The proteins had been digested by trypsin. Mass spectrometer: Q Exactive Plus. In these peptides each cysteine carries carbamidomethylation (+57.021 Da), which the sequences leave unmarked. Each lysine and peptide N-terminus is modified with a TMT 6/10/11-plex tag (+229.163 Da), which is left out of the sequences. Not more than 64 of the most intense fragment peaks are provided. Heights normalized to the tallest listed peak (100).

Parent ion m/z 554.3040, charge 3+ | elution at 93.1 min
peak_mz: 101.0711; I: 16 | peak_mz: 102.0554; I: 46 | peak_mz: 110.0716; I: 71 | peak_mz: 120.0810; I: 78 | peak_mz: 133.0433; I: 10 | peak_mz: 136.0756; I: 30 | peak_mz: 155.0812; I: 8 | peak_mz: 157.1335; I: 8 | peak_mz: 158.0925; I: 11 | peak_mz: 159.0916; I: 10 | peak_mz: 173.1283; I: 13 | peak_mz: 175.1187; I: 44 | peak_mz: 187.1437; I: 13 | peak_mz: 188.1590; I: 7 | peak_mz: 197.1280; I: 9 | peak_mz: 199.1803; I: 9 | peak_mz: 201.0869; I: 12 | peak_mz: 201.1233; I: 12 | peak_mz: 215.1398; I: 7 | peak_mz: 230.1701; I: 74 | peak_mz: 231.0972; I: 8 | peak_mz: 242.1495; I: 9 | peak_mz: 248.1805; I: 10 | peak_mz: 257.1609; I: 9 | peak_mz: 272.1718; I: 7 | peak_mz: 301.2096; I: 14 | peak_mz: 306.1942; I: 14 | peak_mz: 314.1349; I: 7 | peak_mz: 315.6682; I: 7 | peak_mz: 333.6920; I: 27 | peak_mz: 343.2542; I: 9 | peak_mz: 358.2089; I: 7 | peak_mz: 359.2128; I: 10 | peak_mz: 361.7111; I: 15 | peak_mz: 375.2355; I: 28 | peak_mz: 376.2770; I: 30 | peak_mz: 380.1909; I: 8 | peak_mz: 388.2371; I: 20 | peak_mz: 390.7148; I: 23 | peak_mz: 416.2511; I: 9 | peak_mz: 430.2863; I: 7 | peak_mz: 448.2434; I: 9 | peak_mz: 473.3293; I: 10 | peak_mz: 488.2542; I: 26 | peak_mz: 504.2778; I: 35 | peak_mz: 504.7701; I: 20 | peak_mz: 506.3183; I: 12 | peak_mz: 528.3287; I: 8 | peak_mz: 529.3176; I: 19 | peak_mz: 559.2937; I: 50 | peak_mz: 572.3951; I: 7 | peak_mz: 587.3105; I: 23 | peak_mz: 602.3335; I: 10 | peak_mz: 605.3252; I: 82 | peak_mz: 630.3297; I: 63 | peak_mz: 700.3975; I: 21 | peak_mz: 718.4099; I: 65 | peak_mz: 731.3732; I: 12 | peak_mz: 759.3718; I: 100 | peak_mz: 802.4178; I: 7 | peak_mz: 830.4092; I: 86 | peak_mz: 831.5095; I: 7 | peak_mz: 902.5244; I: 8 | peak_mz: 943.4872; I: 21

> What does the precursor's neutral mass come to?
That works out to 1659.890 Da: (m/z − 1.00728) × 3.

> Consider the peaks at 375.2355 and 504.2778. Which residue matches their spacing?
The residue mass of glutamate (E) is 129.0426, which matches the gap of 129.0423.

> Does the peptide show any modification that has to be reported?
No, none to report.

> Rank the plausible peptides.
- EEAAEALLTETVR (prob. 0.99)

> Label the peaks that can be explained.
175.1187,y1
375.2355,y3
504.2778,y4
605.3252,y5
718.4099,y6
416.2511,y7^2+
902.5244,y8
359.2128,b1
488.2542,b2
559.2937,b3
630.3297,b4
759.3718,b5
830.4092,b6
943.4872,b7
158.0925,y1-NH3
257.1609,y2-NH3
358.2089,y3-NH3
587.3105,y5-H2O
700.3975,y6-H2O
602.3335,a4
731.3732,a5
802.4178,a6
173.1283,int(TV-CO)
187.1437,int(LT-CO)
197.1280,int(LT-H2O)
201.0869,int(EA)
201.1233,int(TV)
215.1398,int(LT)
231.0972,int(TE)
102.0554,imm. E
230.1701,cleaved tag

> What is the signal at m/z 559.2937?
Peak m/z 559.2937 -> b3: the first 3 residues (EEA), charge 1+.

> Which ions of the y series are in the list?
y1, y3, y4, y5, y6, y7 and y8.

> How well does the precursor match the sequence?
The error is +1.2 ppm relative to the theoretical m/z of 554.3033.

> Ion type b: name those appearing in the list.
b1, b2, b3, b4, b5, b6 and b7.